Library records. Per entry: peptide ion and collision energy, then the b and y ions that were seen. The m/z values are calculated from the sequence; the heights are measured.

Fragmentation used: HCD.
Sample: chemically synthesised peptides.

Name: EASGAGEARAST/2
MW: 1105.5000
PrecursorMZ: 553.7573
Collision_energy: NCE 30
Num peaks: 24
120.066 7 y_1
201.087 17 b_2
207.098 5 y_2
288.119 4 b_3
345.140 4 b_4
346.172 2 y_7^2
381.691 4 y_8^2
410.201 2 y_9^2
416.178 5 b_5
434.236 9 y_4
453.717 7 y_10^2
473.199 1 b_6
489.236 1 y_11^2
494.228 1 b_11^2
505.273 30 y_5
634.315 14 y_6
691.337 100 y_7
762.374 22 y_8
819.396 28 y_9
829.380 2 b_9
900.417 1 b_10
906.428 40 y_10
977.465 2 y_11
987.449 1 b_11

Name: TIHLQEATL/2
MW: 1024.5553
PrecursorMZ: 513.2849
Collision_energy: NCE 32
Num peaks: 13
132.102 100 y_1
215.139 15 b_2
233.150 45 y_2
297.174 3 b_5^2
352.198 49 b_3
361.695 8 b_6^2
397.214 25 b_7^2
465.282 26 b_4
593.341 24 b_5
722.383 40 b_6
793.420 36 b_7
811.431 1 y_7
894.468 11 b_8

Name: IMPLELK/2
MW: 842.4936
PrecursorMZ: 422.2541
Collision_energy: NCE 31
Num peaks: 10
147.113 8 y_1
245.132 9 b_2
260.197 14 y_2
300.192 30 y_5^2
342.185 1 b_3
365.712 1 y_6^2
389.239 10 y_3
502.324 10 y_4
599.376 100 y_5
730.417 9 y_6

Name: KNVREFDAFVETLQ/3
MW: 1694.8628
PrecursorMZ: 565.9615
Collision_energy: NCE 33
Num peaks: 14
147.076 100 y_1
260.160 13 y_2
445.230 2 b_7^2
480.749 7 b_8^2
554.283 34 b_9^2
603.817 25 b_10^2
668.338 18 b_11^2
718.862 8 b_12^2
774.426 1 b_6
775.404 2 b_13^2
889.453 4 b_7
960.490 4 b_8
1107.558 9 b_9
1206.627 2 b_10

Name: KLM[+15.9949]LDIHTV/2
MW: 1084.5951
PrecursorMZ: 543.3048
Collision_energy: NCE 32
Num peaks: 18
110.071 100 imm. H
118.086 3 y_1
219.134 47 y_2
242.186 13 b_2
356.193 24 y_3
389.222 7 b_3
434.241 63 b_7^2
469.277 18 y_4
479.257 5 y_8^2
484.765 46 b_8^2
502.306 31 b_4
584.304 6 y_5
617.333 49 b_5
697.388 9 y_6
730.417 80 b_6
844.423 20 y_7
867.476 23 b_7
957.507 12 y_8